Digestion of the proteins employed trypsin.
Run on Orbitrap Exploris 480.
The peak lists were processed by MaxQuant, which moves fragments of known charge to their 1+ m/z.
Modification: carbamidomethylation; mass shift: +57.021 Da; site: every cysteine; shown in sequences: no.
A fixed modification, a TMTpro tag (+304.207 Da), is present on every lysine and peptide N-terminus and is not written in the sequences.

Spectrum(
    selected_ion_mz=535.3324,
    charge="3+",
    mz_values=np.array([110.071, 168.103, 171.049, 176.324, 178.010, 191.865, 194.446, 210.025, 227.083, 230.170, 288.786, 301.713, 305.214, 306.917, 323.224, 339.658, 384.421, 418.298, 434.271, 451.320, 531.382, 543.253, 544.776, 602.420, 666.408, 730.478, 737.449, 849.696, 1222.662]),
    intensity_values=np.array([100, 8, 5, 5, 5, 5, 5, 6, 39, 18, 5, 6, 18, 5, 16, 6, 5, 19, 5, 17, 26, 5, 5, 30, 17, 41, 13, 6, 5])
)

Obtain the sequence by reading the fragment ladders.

The neutral mass calculated from the precursor m/z 535.3324 and charge 3+ is 1602.975 Da.

y ions: C-terminus first, starting mass water plus a proton (19.018):
y1 451.320: +432.302 = K(+304.21)
y3 666.408: +215.088 = tentatively N + T, or Q + S, order unknown
y4 737.449: +71.041 = A
Gap between the last y ion and the whole peptide (MH+): 866.53 = a gap, left open

We read the b series from the N-terminus, starting from a proton (1.007):
b1 418.298: +417.291 = L/I with the terminal +304.21
b2 531.382: +113.084 = L/I
b3 602.420: +71.038 = A
b4 730.478: +128.058 = Q

Across the two ladders, b 730.478 to the complement of y 737.449: 137.06 = H

Reading, N- to C-terminus: LLAQHA{215.088}K (unresolved stretches are given as masses). Mass does not tell L from I, so L stands for either.

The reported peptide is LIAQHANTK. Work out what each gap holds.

NT weighs 215.091, for the gap of 215.088.
Peptide mass: 1602.970 Da (calculated).

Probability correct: 99%
Fragment annotation:
- 110.071: imm(H)
- 730.478: b4
- 602.420: b3
- 531.382: b2
- 418.298: b1
- 305.214: cleaved tag
- 666.408: y3
- 451.320: y1
- 737.449: y4
- 434.271: b5++